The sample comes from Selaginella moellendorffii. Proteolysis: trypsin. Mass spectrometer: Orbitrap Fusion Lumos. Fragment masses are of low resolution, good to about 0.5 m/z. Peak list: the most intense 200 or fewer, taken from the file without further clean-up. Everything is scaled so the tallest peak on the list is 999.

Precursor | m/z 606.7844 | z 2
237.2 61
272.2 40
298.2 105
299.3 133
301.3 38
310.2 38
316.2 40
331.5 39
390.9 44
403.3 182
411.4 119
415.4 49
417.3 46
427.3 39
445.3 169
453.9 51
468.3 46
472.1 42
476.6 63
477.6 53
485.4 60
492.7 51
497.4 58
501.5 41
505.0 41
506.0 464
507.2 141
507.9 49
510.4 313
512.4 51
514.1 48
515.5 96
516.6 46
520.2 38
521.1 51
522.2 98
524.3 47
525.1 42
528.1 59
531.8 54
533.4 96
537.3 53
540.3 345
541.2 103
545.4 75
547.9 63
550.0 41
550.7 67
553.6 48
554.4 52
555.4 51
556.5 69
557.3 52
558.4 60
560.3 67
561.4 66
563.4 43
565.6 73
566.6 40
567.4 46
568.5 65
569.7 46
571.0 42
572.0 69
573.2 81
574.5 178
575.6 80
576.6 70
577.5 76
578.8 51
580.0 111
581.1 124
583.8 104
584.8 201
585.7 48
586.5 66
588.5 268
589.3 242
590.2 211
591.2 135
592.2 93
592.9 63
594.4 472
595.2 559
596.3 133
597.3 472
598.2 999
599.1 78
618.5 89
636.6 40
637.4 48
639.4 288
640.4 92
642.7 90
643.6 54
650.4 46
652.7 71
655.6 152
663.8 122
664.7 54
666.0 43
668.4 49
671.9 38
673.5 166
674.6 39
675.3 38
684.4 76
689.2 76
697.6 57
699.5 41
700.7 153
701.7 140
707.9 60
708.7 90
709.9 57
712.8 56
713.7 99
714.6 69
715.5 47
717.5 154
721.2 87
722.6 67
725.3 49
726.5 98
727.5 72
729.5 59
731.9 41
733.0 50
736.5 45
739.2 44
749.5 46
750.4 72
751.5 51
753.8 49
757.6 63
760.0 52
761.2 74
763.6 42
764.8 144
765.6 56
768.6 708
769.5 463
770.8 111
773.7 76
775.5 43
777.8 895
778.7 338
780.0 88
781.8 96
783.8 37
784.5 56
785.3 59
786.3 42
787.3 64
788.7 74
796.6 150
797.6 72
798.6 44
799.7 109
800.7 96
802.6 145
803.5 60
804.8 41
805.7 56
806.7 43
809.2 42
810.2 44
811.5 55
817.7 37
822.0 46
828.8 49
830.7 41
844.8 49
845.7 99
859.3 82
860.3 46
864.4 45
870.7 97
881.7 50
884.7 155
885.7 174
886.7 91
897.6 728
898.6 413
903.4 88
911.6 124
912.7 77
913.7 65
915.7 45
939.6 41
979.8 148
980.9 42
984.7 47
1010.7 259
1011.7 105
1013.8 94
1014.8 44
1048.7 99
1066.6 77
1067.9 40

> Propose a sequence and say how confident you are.
DSLEEVETYK (prob. 99%)

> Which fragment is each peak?
b3-H2O: 298.2
b3: 316.2
y3: 411.4
b4-H2O: 427.3
b4: 445.3
y8++: 506.0
y4: 540.3
y4 M+1: 541.2
b5: 574.5
b5 M+1: 575.6
parent-H2O++: 598.2
y5: 639.4
y5 M+1: 640.4
b6: 673.5
b6 M+1: 674.6
y6: 768.6
b7: 802.6
b7 M+1: 803.5
y7: 897.6
y7 M+1: 898.6
b8: 903.4
y8: 1010.7
y8 M+1: 1011.7
b9: 1066.6